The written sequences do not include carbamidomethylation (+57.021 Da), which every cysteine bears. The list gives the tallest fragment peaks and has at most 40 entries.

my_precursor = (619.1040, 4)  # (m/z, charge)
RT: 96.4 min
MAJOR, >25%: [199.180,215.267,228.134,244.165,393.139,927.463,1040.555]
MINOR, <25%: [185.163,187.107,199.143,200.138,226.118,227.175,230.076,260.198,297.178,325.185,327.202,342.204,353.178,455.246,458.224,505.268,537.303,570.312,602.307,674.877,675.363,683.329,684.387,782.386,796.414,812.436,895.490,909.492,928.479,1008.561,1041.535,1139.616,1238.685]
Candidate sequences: {"LLDVKDPQVVQVVLDGLHNMLK": 0.99}
Elemental formula: C111H189N29O32S; Monoisotopic mass: 2472.3774 Da; Error: +3.8 ppm; Explained intensity: 60%; Cleavages seen: 12 of 21; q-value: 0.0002; Observed mass: 2472.387 Da; Residues the ladder does not order: V4-D6, P7-Q8, V10-Q11, G16-H18, N19-M20, L21-K22
Matched peaks:
- y2, 260.20
- y4, 505.27
- y7, 812.44
- y8, 927.46
- y9, 1040.56
- y10, 1139.62
- y10++, 570.31
- y11, 1238.69
- y16++, 895.49
- b2, 227.18
- b3, 342.20
- b6, 684.39
- b8, 909.49
- b8++, 455.25
- b9, 1008.56
- y12-H2O++, 674.88
- y12-NH3++, 675.36
- a2, 199.18
- int(VV), 199.14
- int(QV-CO), 200.14
- int(PQ), 226.12
- int(QV), 228.13
- int(PQV), 325.19
- int(QVV), 327.20
- int(DVKD), 458.22

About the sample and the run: The proteins had been digested by trypsin. Fragmentation was carried out by HCD, with Q Exactive HF-X as the instrument.